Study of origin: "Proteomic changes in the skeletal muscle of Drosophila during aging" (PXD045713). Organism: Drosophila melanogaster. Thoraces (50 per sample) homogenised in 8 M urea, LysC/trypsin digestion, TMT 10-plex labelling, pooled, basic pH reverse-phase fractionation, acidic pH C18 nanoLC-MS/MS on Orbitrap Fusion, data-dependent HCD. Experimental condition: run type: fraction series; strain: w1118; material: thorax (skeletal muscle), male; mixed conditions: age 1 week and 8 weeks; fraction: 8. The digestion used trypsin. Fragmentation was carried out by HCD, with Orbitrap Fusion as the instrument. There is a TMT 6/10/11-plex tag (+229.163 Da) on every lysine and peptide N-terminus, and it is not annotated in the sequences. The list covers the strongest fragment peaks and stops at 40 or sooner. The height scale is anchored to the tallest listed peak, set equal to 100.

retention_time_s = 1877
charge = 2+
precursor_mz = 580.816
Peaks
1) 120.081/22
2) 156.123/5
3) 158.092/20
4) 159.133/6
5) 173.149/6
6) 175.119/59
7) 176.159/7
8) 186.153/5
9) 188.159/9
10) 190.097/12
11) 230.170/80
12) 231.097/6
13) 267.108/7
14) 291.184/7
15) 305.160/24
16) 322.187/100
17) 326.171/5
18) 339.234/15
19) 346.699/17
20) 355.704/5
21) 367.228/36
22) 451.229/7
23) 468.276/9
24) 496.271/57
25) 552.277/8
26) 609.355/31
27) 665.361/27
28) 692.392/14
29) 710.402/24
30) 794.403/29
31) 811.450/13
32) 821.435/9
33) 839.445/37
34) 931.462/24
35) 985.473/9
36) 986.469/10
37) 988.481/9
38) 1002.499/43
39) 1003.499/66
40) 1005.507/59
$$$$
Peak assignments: 120.081 = immonium F | 158.092 = y1-NH3 | 175.119 = y1 | 230.170 = intact tag | 231.097 = int TE | 305.160 = y2-NH3 | 322.187 = y2 | 339.234 = a1 | 346.699 = b4-H2O(2+) | 355.704 = b4(2+) | 367.228 = b1 | 451.229 = y3 | 468.276 = a2 | 496.271 = b2 | 552.277 = y4 | 609.355 = b3 | 665.361 = y5 | 692.392 = b4-H2O | 710.402 = b4 | 794.403 = y6 | 811.450 = a5 | 821.435 = b5-H2O | 839.445 = b5
Proposed sequence: HELTEFR - near certain, 99%
Mods: only the fixed ones | Chemical formula: C49[13C]4H82N13[15N]O15 | Calculated monoisotopic mass: 1159.6189 Da | Matched intensity: 69% | Precursor neutral mass: 1159.617 Da | Residues whose order the peaks leave open: none